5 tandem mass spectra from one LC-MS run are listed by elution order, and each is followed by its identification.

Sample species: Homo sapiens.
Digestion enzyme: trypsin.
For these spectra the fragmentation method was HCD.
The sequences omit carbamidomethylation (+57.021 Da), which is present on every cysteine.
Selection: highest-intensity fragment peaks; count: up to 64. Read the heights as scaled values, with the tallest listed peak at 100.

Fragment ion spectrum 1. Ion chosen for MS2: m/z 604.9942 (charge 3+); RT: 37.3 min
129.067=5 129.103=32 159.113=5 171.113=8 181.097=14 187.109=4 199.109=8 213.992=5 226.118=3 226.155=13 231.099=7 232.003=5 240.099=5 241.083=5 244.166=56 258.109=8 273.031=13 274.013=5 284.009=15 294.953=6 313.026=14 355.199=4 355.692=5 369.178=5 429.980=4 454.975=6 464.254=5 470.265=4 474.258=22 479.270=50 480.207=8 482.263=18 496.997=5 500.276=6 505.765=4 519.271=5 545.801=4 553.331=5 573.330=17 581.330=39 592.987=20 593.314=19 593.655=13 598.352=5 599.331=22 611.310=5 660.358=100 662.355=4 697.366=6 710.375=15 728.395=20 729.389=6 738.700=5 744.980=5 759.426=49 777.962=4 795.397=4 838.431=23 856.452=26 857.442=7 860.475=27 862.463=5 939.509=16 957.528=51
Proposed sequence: EEKIVEQPTVSVTEPK
Confidence in the match: 0.99
Intensity explained: 73%
Fragment assignments:
129.067=5 [?] 129.103=32 [y1-H2O] 159.113=5 [?] 171.113=8 [int PT-CO] 181.097=14 [int PT-H2O] 187.109=4 [y3++] 199.109=8 [int PT] 213.992=5 [?] 226.118=3 [int QP] 226.155=13 [y2-H2O] 231.099=7 [a2] 232.003=5 [?] 240.099=5 [int EQ-H2O] 241.083=5 [b2-H2O] 244.166=56 [y2] 258.109=8 [int EQ] 273.031=13 [?] 274.013=5 [?] 284.009=15 [?] 294.953=6 [?] 313.026=14 [?] 355.199=4 [y3-H2O] 355.692=5 [b6-H2O++] 369.178=5 [b3-H2O] 429.980=4 [?] 454.975=6 [?] 464.254=5 [?] 470.265=4 [y9-H2O++] 474.258=22 [y4] 479.270=50 [y9++] 480.207=8 [?] 482.263=18 [b4-H2O] 496.997=5 [?] 500.276=6 [b4] 505.765=4 [?] 519.271=5 [b9-NH3++] 545.801=4 [?] 553.331=5 [?] 573.330=17 [y5] 581.330=39 [b5-H2O] 592.987=20 [?] 593.314=19 [?] 593.655=13 [?] 598.352=5 [?] 599.331=22 [?] 611.310=5 [?] 660.358=100 [y6] 662.355=4 [?] 697.366=6 [?] 710.375=15 [b6-H2O] 728.395=20 [b6] 729.389=6 [?] 738.700=5 [?] 744.980=5 [?] 759.426=49 [y7] 777.962=4 [?] 795.397=4 [?] 838.431=23 [b7-H2O] 856.452=26 [b7] 857.442=7 [?] 860.475=27 [y8] 862.463=5 [?] 939.509=16 [y9-H2O] 957.528=51 [y9]

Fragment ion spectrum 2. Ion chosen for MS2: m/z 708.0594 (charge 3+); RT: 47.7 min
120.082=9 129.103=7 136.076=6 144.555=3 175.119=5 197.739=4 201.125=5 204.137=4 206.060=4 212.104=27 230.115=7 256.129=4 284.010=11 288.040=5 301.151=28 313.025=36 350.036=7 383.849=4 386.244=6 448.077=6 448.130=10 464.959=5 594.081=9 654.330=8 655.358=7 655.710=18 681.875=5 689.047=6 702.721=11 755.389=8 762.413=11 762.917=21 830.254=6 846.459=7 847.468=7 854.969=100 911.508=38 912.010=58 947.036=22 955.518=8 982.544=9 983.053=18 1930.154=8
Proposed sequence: GTAALGKANRQVSITGFFQR
Confidence in the match: 0.90
Intensity explained: 63%
Fragment assignments:
120.082=9 [imm(F)] 129.103=7 [?] 136.076=6 [?] 144.555=3 [?] 175.119=5 [y1] 197.739=4 [?] 201.125=5 [int SI] 204.137=4 [?] 206.060=4 [?] 212.104=27 [b3-H2O] 230.115=7 [b3] 256.129=4 [?] 284.010=11 [?] 288.040=5 [?] 301.151=28 [b4] 313.025=36 [?] 350.036=7 [?] 383.849=4 [?] 386.244=6 [?] 448.077=6 [?] 448.130=10 [?] 464.959=5 [?] 594.081=9 [?] 654.330=8 [y5] 655.358=7 [?] 655.710=18 [?] 681.875=5 [?] 689.047=6 [y19+++] 702.721=11 [?] 755.389=8 [y6] 762.413=11 [y13++] 762.917=21 [?] 830.254=6 [?] 846.459=7 [y15-NH3++] 847.468=7 [?] 854.969=100 [y15++] 911.508=38 [y16++] 912.010=58 [y16++ isotope] 947.036=22 [y17++] 955.518=8 [y8] 982.544=9 [y18++] 983.053=18 [y18++ isotope] 1930.154=8 [?]

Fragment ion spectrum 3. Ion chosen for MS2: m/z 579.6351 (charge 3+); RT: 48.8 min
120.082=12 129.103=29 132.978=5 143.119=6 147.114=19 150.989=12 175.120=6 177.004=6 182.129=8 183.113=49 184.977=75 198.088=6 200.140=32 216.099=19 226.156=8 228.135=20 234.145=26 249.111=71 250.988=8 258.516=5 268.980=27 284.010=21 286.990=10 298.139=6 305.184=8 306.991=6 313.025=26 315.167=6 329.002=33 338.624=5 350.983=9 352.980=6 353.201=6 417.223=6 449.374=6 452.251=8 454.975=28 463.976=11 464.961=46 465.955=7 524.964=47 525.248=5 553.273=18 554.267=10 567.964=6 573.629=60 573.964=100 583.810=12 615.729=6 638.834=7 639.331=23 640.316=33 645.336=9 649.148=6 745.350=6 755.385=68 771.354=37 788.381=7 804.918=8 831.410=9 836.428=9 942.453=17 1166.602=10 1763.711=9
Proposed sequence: QVSQQPKGIMGMFASK
Confidence in the match: 0.99
Intensity explained: 48%
Fragment assignments:
120.082=12 [imm(F)] 129.103=29 [y1-H2O] 132.978=5 [?] 143.119=6 [?] 147.114=19 [y1] 150.989=12 [?] 175.120=6 [?] 177.004=6 [?] 182.129=8 [?] 183.113=49 [?] 184.977=75 [?] 198.088=6 [int SQ-H2O] 200.140=32 [a2] 216.099=19 [int SQ] 226.156=8 [int PK] 228.135=20 [b2] 234.145=26 [y2] 249.111=71 [?] 250.988=8 [?] 258.516=5 [?] 268.980=27 [?] 284.010=21 [?] 286.990=10 [?] 298.139=6 [b3-NH3] 305.184=8 [y3] 306.991=6 [?] 313.025=26 [?] 315.167=6 [b3] 329.002=33 [?] 338.624=5 [?] 350.983=9 [?] 352.980=6 [?] 353.201=6 [?] 417.223=6 [?] 449.374=6 [?] 452.251=8 [y4] 454.975=28 [?] 463.976=11 [?] 464.961=46 [?] 465.955=7 [?] 524.964=47 [?] 525.248=5 [?] 553.273=18 [b5-H2O] 554.267=10 [?] 567.964=6 [?] 573.629=60 [prec-H2O+++] 573.964=100 [prec-NH3+++] 583.810=12 [y11++] 615.729=6 [?] 638.834=7 [y12-H2O++] 639.331=23 [y12-NH3++] 640.316=33 [y6] 645.336=9 [?] 649.148=6 [?] 745.350=6 [?] 755.385=68 [y14++] 771.354=37 [y7] 788.381=7 [?] 804.918=8 [y15++] 831.410=9 [?] 836.428=9 [b8-NH3] 942.453=17 [?] 1166.602=10 [y11] 1763.711=9 [?]

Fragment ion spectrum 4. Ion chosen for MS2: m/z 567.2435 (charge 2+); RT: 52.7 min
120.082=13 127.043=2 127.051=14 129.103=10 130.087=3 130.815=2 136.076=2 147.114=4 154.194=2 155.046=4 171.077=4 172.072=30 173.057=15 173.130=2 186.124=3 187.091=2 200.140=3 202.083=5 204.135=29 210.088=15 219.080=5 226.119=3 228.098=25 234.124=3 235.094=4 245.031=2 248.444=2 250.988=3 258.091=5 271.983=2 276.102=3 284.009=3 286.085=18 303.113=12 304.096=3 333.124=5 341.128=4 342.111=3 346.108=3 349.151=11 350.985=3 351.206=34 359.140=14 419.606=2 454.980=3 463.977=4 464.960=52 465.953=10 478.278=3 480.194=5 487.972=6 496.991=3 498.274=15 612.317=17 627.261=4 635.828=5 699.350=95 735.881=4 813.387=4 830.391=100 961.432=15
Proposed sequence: GN[Deamidated]MMSNFFGK
Confidence in the match: 0.95
Intensity explained: 61%
Fragment assignments:
120.082=13 [imm(F)] 127.043=2 [?] 127.051=14 [?] 129.103=10 [y1-H2O] 130.087=3 [y1-NH3] 130.815=2 [?] 136.076=2 [?] 147.114=4 [y1] 154.194=2 [?] 155.046=4 [b2-H2O] 171.077=4 [?] 172.072=30 [?] 173.057=15 [b2] 173.130=2 [?] 186.124=3 [y2-H2O] 187.091=2 [?] 200.140=3 [?] 202.083=5 [int SN] 204.135=29 [y2] 210.088=15 [?] 219.080=5 [int MS] 226.119=3 [?] 228.098=25 [?] 234.124=3 [?] 235.094=4 [?] 245.031=2 [?] 248.444=2 [?] 250.988=3 [?] 258.091=5 [?] 271.983=2 [?] 276.102=3 [a3] 284.009=3 [?] 286.085=18 [b3-H2O] 303.113=12 [?] 304.096=3 [b3] 333.124=5 [int MSN] 341.128=4 [?] 342.111=3 [?] 346.108=3 [?] 349.151=11 [int SNF] 350.985=3 [?] 351.206=34 [y3] 359.140=14 [?] 419.606=2 [?] 454.980=3 [?] 463.977=4 [?] 464.960=52 [?] 465.953=10 [?] 478.278=3 [?] 480.194=5 [int MSNF] 487.972=6 [?] 496.991=3 [?] 498.274=15 [y4] 612.317=17 [y5] 627.261=4 [?] 635.828=5 [?] 699.350=95 [y6] 735.881=4 [?] 813.387=4 [?] 830.391=100 [y7] 961.432=15 [y8]

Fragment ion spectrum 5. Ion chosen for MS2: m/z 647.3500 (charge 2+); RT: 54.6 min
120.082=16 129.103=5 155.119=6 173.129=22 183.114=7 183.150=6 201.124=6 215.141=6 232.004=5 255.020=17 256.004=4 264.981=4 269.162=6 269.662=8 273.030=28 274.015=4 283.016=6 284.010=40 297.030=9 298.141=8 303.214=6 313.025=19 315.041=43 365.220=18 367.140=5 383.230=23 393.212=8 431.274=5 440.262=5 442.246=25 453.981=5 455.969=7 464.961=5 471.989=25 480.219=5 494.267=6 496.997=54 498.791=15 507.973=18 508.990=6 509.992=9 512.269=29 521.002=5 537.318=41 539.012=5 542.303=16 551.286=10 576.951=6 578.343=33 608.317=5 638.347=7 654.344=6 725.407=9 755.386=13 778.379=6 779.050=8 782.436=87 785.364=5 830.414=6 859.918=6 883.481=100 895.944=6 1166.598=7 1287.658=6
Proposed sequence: [Gln->pyro-Glu]-QVSITGFFQRK
Confidence in the match: 0.90
Intensity explained: 45%
Fragment assignments:
120.082=16 [imm(F)] 129.103=5 [y1-H2O] 155.119=6 [?] 173.129=22 [int SI-CO] 183.114=7 [a2] 183.150=6 [?] 201.124=6 [int SI] 215.141=6 [int IT] 232.004=5 [?] 255.020=17 [?] 256.004=4 [?] 264.981=4 [?] 269.162=6 [?] 269.662=8 [?] 273.030=28 [?] 274.015=4 [?] 283.016=6 [?] 284.010=40 [?] 297.030=9 [?] 298.141=8 [b3] 303.214=6 [y2] 313.025=19 [?] 315.041=43 [?] 365.220=18 [?] 367.140=5 [?] 383.230=23 [?] 393.212=8 [b4-H2O] 431.274=5 [y3] 440.262=5 [?] 442.246=25 [y7++] 453.981=5 [?] 455.969=7 [?] 464.961=5 [?] 471.989=25 [?] 480.219=5 [?] 494.267=6 [b5-H2O] 496.997=54 [?] 498.791=15 [y8++] 507.973=18 [?] 508.990=6 [?] 509.992=9 [?] 512.269=29 [b5] 521.002=5 [?] 537.318=41 [?] 539.012=5 [?] 542.303=16 [y9++] 551.286=10 [b6-H2O] 576.951=6 [?] 578.343=33 [y4] 608.317=5 [?] 638.347=7 [prec-H2O++] 654.344=6 [?] 725.407=9 [y5] 755.386=13 [?] 778.379=6 [?] 779.050=8 [?] 782.436=87 [y6] 785.364=5 [?] 830.414=6 [?] 859.918=6 [?] 883.481=100 [y7] 895.944=6 [?] 1166.598=7 [?] 1287.658=6 [?]